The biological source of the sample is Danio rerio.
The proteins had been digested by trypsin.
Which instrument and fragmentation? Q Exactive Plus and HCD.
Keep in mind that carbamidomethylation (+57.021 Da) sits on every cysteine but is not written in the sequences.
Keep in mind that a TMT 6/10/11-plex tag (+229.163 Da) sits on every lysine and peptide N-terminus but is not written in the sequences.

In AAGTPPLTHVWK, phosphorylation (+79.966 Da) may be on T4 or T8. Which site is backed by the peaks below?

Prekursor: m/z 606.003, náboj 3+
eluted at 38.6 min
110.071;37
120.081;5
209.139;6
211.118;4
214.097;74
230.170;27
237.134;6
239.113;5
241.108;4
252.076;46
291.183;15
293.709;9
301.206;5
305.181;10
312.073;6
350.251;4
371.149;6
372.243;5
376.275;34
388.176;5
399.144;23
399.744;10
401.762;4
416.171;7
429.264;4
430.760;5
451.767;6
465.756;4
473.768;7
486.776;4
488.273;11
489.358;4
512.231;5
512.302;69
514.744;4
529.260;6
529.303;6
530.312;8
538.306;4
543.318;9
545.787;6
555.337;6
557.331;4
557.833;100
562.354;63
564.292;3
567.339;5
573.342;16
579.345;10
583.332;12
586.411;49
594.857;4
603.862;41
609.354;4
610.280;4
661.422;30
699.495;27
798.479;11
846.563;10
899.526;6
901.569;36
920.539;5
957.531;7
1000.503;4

The fragment evidence, y7++ at 555.337, y8++ at 603.862 and y5+ at 899.526, agrees with T4 but not with T8. T4 is the modified position, so the peptide reads AAGT(+79.97)PPLTHVWK.

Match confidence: high
Peak annotations: 110.071 (imm H), 230.170 (intact tag), 301.206 (b1+), 372.243 (b2+), 376.275 (y1+), 399.744 (y4++), 429.264 (b3+), 512.302 (b4-H3PO4+), 529.303 (b9-H3PO4++), 555.337 (y7++), 562.354 (y2+), 573.342 (prec-H3PO4+++), 594.857 (y8-H2O++), 603.862 (y8++), 609.354 (b5-H3PO4+), 610.280 (b4+), 661.422 (y3+), 798.479 (y4+), 899.526 (y5+), 920.539 (b8-H3PO4+), 1000.503 (b8-H2O+)